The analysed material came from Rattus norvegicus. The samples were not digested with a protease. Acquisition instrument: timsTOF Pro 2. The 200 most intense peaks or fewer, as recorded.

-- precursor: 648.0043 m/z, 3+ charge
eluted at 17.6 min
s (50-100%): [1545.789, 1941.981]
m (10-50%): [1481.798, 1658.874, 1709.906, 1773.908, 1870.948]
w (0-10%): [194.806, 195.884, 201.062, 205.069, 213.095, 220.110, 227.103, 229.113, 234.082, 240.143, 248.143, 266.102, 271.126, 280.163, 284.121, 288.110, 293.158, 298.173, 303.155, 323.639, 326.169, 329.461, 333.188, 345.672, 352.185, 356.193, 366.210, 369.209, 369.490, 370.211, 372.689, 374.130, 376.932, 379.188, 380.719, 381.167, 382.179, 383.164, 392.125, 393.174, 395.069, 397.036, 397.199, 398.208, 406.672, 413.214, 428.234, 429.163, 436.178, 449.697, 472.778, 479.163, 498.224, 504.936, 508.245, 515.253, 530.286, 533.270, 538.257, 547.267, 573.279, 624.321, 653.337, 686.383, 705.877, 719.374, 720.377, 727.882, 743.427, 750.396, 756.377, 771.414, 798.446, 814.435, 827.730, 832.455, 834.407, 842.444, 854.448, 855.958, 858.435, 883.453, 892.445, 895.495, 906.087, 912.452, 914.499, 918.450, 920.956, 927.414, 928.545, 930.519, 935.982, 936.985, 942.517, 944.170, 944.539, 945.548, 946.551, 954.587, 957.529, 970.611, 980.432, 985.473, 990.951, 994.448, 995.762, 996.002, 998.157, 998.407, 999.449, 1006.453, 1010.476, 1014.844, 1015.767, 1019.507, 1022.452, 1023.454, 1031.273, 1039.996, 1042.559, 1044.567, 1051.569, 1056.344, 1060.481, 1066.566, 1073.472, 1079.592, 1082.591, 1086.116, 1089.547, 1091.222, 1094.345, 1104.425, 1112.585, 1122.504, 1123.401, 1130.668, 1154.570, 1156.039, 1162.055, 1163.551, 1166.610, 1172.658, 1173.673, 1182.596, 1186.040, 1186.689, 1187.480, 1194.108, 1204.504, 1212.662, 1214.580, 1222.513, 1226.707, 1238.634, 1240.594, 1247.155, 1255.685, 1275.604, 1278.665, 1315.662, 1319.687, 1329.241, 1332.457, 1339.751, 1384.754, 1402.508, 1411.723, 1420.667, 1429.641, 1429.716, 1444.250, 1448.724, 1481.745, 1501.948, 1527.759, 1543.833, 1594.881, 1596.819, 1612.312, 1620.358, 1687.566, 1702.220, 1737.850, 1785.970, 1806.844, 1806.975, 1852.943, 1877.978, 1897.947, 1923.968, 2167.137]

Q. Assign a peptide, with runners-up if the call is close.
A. APDLPEM[+15.9949]LDLAGTRSRLA
ID confidence: firm

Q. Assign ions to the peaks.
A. {"227.103": "int PE", "229.113": "int DL", "266.102": "b3-H2O", "284.121": "b3", "326.169": "int PDL", "369.209": "a4", "370.211": "a4 M+1", "374.130": "int PEM[+15.9949]", "379.188": "b4-H2O", "380.719": "y7²⁺", "397.199": "b4", "398.208": "b4 M+1", "472.778": "y9²⁺", "530.286": "y10²⁺", "624.321": "y17³⁺", "686.383": "y6-NH3", "743.427": "y7-NH3", "814.435": "y8-NH3", "918.450": "b17-NH3²⁺", "935.982": "y17²⁺", "944.539": "y9", "945.548": "y9 M+1", "946.551": "y9 M+2", "980.432": "b9-H2O", "1042.559": "y10-NH3", "1172.658": "y11", "1173.673": "y11 M+1", "1255.685": "y12-CH4SO", "1319.687": "y12", "1384.754": "y13-CH4SO", "1448.724": "y13", "1481.798": "y14-CH4SO", "1527.759": "y14-H2O", "1545.789": "y14", "1594.881": "y15-CH4SO", "1658.874": "y15", "1709.906": "y16-CH4SO", "1773.908": "y16", "1852.943": "b17", "1870.948": "y17", "1941.981": "p"}